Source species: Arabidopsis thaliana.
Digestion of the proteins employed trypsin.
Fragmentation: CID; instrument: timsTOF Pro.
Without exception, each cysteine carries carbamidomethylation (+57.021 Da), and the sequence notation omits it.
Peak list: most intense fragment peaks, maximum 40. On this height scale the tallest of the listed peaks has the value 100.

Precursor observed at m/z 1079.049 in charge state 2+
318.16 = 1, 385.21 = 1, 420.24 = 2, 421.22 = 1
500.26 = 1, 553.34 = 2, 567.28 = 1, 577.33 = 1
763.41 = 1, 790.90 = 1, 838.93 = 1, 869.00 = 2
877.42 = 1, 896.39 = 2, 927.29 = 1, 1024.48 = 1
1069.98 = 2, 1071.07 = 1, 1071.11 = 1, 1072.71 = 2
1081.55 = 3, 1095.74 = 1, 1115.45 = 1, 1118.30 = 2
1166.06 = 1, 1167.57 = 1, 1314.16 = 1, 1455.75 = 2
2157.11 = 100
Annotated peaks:
y5+ 577.33
Leading candidate: ELNLYANVRPCYSLPGYK (0.60)
Observed mass: 2156.083 Da